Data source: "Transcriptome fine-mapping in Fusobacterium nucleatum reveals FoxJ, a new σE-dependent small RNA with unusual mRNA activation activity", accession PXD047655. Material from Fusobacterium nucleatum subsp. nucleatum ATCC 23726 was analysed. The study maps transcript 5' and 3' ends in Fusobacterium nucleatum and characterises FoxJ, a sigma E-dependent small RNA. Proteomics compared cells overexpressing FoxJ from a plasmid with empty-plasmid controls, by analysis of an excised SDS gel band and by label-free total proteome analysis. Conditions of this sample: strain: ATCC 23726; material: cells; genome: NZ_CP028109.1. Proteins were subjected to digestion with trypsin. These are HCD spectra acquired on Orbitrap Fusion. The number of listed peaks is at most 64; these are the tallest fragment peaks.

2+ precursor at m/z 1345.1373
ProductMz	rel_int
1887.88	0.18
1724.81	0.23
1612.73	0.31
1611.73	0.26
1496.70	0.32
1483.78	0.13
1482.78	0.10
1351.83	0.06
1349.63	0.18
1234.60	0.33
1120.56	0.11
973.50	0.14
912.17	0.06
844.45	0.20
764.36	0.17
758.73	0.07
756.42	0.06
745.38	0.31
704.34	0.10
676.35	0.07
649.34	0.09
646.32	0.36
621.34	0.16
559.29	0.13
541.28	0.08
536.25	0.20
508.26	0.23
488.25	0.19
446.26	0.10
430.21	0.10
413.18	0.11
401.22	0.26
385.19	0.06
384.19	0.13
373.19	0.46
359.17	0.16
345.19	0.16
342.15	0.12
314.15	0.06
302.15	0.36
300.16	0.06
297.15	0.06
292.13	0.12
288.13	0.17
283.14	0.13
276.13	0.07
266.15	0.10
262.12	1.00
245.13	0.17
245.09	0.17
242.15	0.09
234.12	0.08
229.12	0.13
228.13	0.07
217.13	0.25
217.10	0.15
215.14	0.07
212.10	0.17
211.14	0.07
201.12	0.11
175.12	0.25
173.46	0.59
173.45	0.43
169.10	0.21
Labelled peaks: y1 +R (175.12); y3 +PE (401.22); y4 +S (488.25); y5 +A (559.29); y6 +S (646.32); y7 +V (745.38); y8 +V (844.45); y9 +E (973.50); y10 +F (1120.56); y11 +N (1234.60); y12 +D (1349.63); y13 +F (1496.70); y14 +D (1611.73); y15 +L (1724.81); y16 +Y (1887.88); b2 +FN (262.12); b3 +P (359.17); b4 +A (430.21); y3-NH3 (384.19); y5-H2O (541.28); b2-NH3 (245.09); b3-NH3 (342.15); b4-NH3 (413.18); a2 (234.12); internal-PA (169.10); internal-LD-CO (201.12); internal-NP (212.10); internal-PF-CO (217.13); internal-LD (229.12); internal-PF (245.13); internal-PAP (266.15); internal-FGA (276.13); internal-NPA (283.14); internal-GAY (292.13); internal-PFG (302.15); internal-APFG (373.19); internal-PFGAY (536.25); internal-PFGAYL (649.34); y14 isotope (1612.73)
Rank 1: FNPAPFGAYLDFDNFEVVSASPER, 99%
Mods: none; Formula: C125H173N29O38; Precursor error: +3.9 ppm; Matched intensity: 71%; Protein's organism: Fusobacterium nucleatum